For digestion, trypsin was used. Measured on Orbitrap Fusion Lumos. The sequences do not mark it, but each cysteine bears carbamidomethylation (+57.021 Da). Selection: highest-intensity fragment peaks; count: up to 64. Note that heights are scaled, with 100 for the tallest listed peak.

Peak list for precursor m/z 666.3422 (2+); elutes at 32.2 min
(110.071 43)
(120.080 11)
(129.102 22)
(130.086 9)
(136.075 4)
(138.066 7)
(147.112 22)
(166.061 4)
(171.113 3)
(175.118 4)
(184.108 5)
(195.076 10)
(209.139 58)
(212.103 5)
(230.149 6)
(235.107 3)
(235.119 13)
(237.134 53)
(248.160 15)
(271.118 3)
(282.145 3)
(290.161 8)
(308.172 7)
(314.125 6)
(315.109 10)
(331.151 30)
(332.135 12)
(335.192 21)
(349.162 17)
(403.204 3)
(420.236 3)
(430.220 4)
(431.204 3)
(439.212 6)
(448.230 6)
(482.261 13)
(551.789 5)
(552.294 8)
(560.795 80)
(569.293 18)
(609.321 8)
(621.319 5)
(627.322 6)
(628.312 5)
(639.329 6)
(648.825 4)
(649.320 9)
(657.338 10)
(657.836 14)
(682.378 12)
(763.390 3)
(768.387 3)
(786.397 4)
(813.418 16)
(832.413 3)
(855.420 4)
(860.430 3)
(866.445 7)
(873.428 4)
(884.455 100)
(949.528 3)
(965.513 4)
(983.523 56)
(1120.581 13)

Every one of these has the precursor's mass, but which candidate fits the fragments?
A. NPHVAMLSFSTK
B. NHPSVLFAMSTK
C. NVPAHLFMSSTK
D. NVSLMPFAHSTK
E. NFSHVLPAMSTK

Best fit: A
b and y ions with a match: 16 for A, 7 for B, 5 for C, 5 for D and 6 for E.

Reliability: 0.99
Identified fragments: 147.112 is y1, 248.160 is y2, 335.192 is y3, 482.261 is y4, 569.293 is y5, 682.378 is y6, 813.418 is y7, 884.455 is y8, 983.523 is y9, 1120.581 is y10, 560.795 is y10++, 609.321 is y11++, 212.103 is b2, 349.162 is b3, 448.230 is b4, 763.390 is b7, 129.102 is y1-H2O, 130.086 is y1-NH3, 230.149 is y2-H2O, 866.445 is y8-H2O, 965.513 is y9-H2O, 551.789 is y10-H2O++, 195.076 is b2-NH3, 331.151 is b3-H2O, 332.135 is b3-NH3, 430.220 is b4-H2O, 431.204 is b4-NH3, 832.413 is b8-H2O, 184.108 is a2, 420.236 is a4, 657.338 is parent-H2O++, 171.113 is int. VA, 209.139 is int. HV-CO, 235.107 is int. SF, 235.119 is int. PH, 237.134 is int. HV, 308.172 is int. HVA, 439.212 is int. HVAM, 110.071 is H immonium, 120.080 is F immonium, 657.836 is parent-H2O++ 13C